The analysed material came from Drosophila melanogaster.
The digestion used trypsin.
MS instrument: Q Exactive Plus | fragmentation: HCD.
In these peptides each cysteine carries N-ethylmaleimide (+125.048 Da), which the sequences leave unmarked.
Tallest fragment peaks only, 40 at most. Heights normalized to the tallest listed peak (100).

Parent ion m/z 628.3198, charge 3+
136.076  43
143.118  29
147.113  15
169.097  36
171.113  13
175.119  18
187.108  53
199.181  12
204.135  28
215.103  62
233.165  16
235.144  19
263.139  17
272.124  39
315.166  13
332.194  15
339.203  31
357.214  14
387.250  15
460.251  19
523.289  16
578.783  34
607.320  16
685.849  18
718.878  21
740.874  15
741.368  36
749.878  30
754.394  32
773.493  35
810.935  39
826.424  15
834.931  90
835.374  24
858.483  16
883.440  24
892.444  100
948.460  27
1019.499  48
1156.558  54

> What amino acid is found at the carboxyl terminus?
Lysine, symbol K.

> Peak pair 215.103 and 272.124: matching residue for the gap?
Gap: 57.021 | Match: glycine (G) | Residue mass: 57.021

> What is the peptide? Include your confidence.
VDGLQTLHAICFGAQGK (prob. 99%)

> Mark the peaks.
892.44 [y16++], 834.93 [y15++], 215.10 [b2], 1156.56 [y10], 187.11 [a2], 1019.50 [y9], 272.12 [b3], 741.37 [y13-NH3++], 578.78 [y10++], 749.88 [y13++], 143.12 [GL-CO internal], 204.14 [y2], 948.46 [y8], 835.37 [y7], 883.44 [y16-H2O++], 460.25 [y5], 685.85 [y12++], 607.32 [y6], 740.87 [b13++], 147.11 [y1], 332.19 [y3], 826.42 [y15-NH3++], 315.17 [y3-NH3], 171.11 [GL internal]

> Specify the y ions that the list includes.
y1, y2, y3, y5, y6, y7, y8, y9, y10, y12, y13, y15 and y16.

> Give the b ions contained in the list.
b2, b3 and b13.